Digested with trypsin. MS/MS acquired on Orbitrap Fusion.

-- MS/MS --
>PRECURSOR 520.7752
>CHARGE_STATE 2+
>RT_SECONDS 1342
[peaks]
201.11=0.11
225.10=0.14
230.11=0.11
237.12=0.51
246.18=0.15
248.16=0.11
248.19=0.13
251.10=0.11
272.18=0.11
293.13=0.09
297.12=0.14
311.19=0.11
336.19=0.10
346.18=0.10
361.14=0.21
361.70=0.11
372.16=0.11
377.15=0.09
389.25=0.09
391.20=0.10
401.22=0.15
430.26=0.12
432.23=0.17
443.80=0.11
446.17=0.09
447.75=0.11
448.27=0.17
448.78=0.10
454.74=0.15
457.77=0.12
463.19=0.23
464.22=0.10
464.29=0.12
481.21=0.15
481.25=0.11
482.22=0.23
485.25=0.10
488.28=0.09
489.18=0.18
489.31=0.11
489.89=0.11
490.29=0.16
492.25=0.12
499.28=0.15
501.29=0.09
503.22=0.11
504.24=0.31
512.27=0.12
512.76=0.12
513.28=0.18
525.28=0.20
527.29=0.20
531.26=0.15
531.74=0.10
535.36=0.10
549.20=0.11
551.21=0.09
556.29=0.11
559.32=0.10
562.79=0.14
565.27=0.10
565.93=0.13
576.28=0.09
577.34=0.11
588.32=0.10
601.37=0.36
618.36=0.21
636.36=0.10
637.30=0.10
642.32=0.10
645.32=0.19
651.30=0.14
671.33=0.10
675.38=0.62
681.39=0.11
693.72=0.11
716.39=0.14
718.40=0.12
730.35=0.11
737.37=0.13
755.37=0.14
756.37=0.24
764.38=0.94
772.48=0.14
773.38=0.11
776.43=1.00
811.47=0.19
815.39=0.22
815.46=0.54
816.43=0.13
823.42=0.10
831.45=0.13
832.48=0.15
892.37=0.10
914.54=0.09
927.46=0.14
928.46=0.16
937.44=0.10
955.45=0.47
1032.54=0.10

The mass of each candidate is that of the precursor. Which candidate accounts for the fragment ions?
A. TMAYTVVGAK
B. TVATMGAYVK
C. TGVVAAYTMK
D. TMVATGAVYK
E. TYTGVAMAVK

The answer is E.

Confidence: firm, 99%
Matched peaks: 237.12 [a2], 246.18 [y2], 448.27 [y4], 504.24 [b5-H2O], 512.27 [p-NH3^2], 618.36 [y6], 675.38 [y7], 776.43 [y8]